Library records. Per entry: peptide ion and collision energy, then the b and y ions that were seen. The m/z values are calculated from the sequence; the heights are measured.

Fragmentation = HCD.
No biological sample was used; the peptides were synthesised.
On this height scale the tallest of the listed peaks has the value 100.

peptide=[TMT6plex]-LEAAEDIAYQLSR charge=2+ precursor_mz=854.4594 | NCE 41
(175.119 58) <y1+>
(262.151 10) <y2+>
(343.254 41) <b1+>
(375.235 8) <y3+>
(472.297 47) <b2+>
(503.294 8) <y4+>
(543.334 29) <b3+>
(614.371 24) <b4+>
(666.357 8) <y5+>
(737.394 11) <y6+>
(743.414 15) <b5+>
(850.478 59) <y7+>
(858.441 100) <b6+>
(965.505 11) <y8+>
(971.525 20) <b7+>
(1042.562 27) <b8+>
(1094.548 4) <y9+>
(1165.585 6) <y10+>
(1205.625 6) <b9+>
(1236.622 12) <y11+>
(1333.684 2) <b10+>
(1365.664 8) <y12+>

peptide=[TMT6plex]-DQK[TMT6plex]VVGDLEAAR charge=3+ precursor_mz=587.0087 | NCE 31
(175.119 39) <y1+>
(246.156 2) <y2+>
(317.193 32) <y3+>
(345.197 31) <b1+>
(415.760 14) <b3++>
(446.236 2) <y4+>
(465.295 24) <b4++>
(473.256 3) <b2+>
(514.829 28) <b5++>
(543.340 6) <b6++>
(559.320 52) <y5+>
(600.853 100) <b7++>
(643.885 5) <y10++>
(657.395 16) <b8++>
(674.347 3) <y6+>
(707.914 42) <y11++>
(721.916 59) <b9++>
(731.368 15) <y7+>
(757.435 33) <b10++>
(792.953 26) <b11++>
(830.437 11) <y8+>
(929.505 6) <y9+>

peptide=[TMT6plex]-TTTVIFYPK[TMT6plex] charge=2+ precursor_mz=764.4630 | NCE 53
(331.218 68) <b1+>
(376.276 41) <y1+>
(432.266 60) <b2+>
(473.328 58) <y2+>
(533.313 100) <b3+>
(632.382 44) <b4+>
(636.392 3) <y3+>
(745.466 10) <b5+>
(892.534 1) <b6+>

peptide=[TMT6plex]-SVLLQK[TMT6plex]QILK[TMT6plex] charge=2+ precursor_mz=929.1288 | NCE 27
(376.276 100) <y1+>
(416.271 24) <b2+>
(489.360 40) <y2+>
(529.355 26) <b3+>
(602.444 12) <y3+>
(608.413 13) <y6++>
(642.439 31) <b4+>
(664.955 21) <y7++>
(684.953 24) <b8++>
(721.497 28) <y8++>
(730.502 15) <y4+>
(741.495 31) <b9++>
(770.497 18) <b5+>
(1087.760 15) <y5+>
(1127.755 16) <b6+>
(1481.982 23) <b9+>

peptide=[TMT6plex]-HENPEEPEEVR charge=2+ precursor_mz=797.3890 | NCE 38
(175.119 59) <y1+>
(274.187 74) <y2+>
(367.229 69) <b1+>
(403.230 26) <y3+>
(418.709 9) <b5++>
(483.230 13) <b6++>
(496.272 72) <b2+>
(531.756 5) <b7++>
(596.278 5) <b8++>
(610.315 77) <b3+>
(629.325 100) <y5+>
(707.367 6) <b4+>
(758.368 33) <y6+>
(836.410 31) <b5+>
(965.453 66) <b6+>
(984.463 61) <y8+>
(1098.506 42) <y9+>
(1191.548 9) <b8+>
(1227.549 40) <y10+>
(1320.591 12) <b9+>
(1419.659 9) <b10+>

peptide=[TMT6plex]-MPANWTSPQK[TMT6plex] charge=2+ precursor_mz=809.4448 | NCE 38
(361.211 94) <b1+>
(376.276 42) <y1+>
(458.263 7) <b2+>
(504.334 7) <y2+>
(529.301 11) <b3+>
(601.387 100) <y3+>
(629.343 2) <y9++>
(643.344 23) <b4+>
(688.419 45) <y4+>
(789.467 26) <y5+>
(829.423 10) <b5+>
(930.471 7) <b6+>
(975.546 9) <y6+>
(1017.503 8) <b7+>
(1089.589 5) <y7+>
(1160.626 3) <y8+>
(1257.679 18) <y9+>

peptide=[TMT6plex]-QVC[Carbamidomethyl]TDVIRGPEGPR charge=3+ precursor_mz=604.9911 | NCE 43
(175.119 62) <y1+>
(272.172 11) <y2+>
(278.148 2) <y5++>
(329.193 100) <y3+>
(358.229 91) <b1+>
(384.709 6) <y7++>
(441.251 4) <y8++>
(457.297 57) <b2+>
(458.236 5) <y4+>
(490.785 77) <y9++>
(548.299 3) <y10++>
(555.289 18) <y5+>
(598.823 5) <y11++>
(601.332 8) <b8++>
(612.310 63) <y6+>
(617.328 18) <b3+>
(629.842 4) <b9++>
(678.838 6) <y12++>
(718.376 6) <b4+>
(728.372 9) <y13++>
(742.890 14) <b11++>
(768.411 2) <y7+>
(771.401 8) <b12++>
(819.927 4) <b13++>
(833.402 68) <b5+>
(932.471 12) <b6+>
(1045.555 4) <b7+>

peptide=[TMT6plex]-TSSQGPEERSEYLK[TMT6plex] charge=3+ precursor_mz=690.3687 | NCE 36
(331.218 2) <b1+>
(376.276 5) <y1+>
(418.250 1) <b2+>
(489.360 3) <y2+>
(505.282 2) <b3+>
(512.803 3) <y6++>
(577.324 8) <y7++>
(601.304 2) <b9++>
(633.341 3) <b4+>
(644.820 1) <b10++>
(652.423 4) <y3+>
(690.362 100) <b5+>
(709.341 2) <b11++>
(718.883 2) <y10++>
(781.466 1) <y4+>
(782.912 1) <y11++>
(787.415 1) <b6+>
(790.873 1) <b12++>
(826.428 1) <y12++>
(847.415 1) <b13++>
(868.498 4) <y5+>
(869.944 3) <y13++>
(916.457 4) <b7+>
(1024.599 1) <y6+>
(1045.500 2) <b8+>
(1153.641 1) <y7+>
(1379.737 1) <y9+>
(1417.676 1) <b11+>
(1436.758 1) <y10+>
(1580.739 1) <b12+>
(1693.823 1) <b13+>

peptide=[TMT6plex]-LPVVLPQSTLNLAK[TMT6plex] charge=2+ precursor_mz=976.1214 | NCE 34
(343.254 60) <b1+>
(376.276 11) <y1+>
(440.307 3) <b2+>
(447.313 8) <y2+>
(539.375 12) <b3+>
(560.397 4) <y3+>
(600.861 4) <y9++>
(638.444 25) <b4+>
(657.403 2) <y10++>
(674.440 6) <y4+>
(751.528 28) <b5+>
(787.524 3) <y5+>
(804.998 5) <y13++>
(888.572 3) <y6+>
(976.639 100) <b7+>
(1103.662 1) <y8+>
(1200.715 33) <y9+>
(1313.799 7) <y10+>
(1412.867 3) <y11+>
(1608.989 12) <y13+>

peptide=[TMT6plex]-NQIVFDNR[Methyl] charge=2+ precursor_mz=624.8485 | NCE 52
(189.135 67) <y1+>
(303.178 100) <y2+>
(344.213 70) <b1+>
(418.204 3) <y3+>
(472.272 97) <b2+>
(565.273 3) <y4+>
(585.356 25) <b3+>
(664.341 2) <y5+>
(684.424 5) <b4+>

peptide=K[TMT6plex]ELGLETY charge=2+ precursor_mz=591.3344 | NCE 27
(182.081 49) <y1+>
(283.129 100) <y2+>
(329.210 10) <b4++>
(385.752 19) <b5++>
(412.171 7) <y3+>
(450.274 25) <b6++>
(487.308 37) <b2+>
(500.797 36) <b7++>
(600.392 26) <b3+>
(657.413 54) <b4+>
(695.361 4) <y6+>
(770.497 72) <b5+>
(899.540 90) <b6+>
(1000.588 5) <b7+>

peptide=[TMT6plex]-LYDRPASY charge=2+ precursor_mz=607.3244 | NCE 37
(182.081 38) <y1+>
(269.113 34) <y2+>
(343.254 52) <b1+>
(389.226 41) <b4++>
(437.203 33) <y4+>
(437.753 6) <b5++>
(473.271 12) <b6++>
(506.318 48) <b2+>
(516.787 15) <b7++>
(593.304 79) <y5+>
(621.345 100) <b3+>
(708.331 24) <y6+>
(871.394 52) <y7+>

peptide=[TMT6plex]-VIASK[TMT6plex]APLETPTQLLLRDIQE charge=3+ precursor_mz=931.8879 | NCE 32
(276.119 6) <y2+>
(329.239 35) <b1+>
(442.323 21) <b2+>
(479.328 29) <b5++>
(513.360 15) <b3+>
(514.847 94) <b6++>
(563.373 6) <b7++>
(600.392 3) <b4+>
(619.915 41) <b8++>
(660.331 9) <y5+>
(663.375 6) <y11++>
(684.437 97) <b9++>
(734.961 100) <b10++>
(773.415 9) <y6+>
(834.011 9) <b12++>
(883.488 12) <y15++>
(886.499 15) <y7+>
(898.040 24) <b13++>
(954.582 21) <b14++>
(957.650 6) <b5+>
(999.583 12) <y8+>
(1011.124 18) <b15++>
(1028.687 12) <b6+>
(1067.666 6) <b16++>
(1097.636 6) <y17++>
(1127.642 6) <y9+>
(1141.152 15) <y18++>
(1176.670 26) <y19++>
(1203.230 3) <b18++>
(1228.690 6) <y10+>
(1233.213 53) <y20++>
(1259.772 9) <b19++>
(1325.742 59) <y11+>
(1367.866 6) <b9+>
(1426.790 29) <y12+>
(1468.914 6) <b10+>
(1555.833 15) <y13+>
(1668.917 3) <y14+>
(1765.969 21) <y15+>
(1837.007 6) <y16+>

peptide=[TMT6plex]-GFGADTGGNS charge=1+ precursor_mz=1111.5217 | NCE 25
(287.192 5) <b1+>
(434.260 14) <b2+>
(491.282 7) <b3+>
(562.319 16) <b4+>
(677.346 100) <b5+>
(778.393 18) <b6+>
(825.337 5) <y9+>
(835.415 12) <b7+>
(892.436 12) <b8+>
(1006.479 32) <b9+>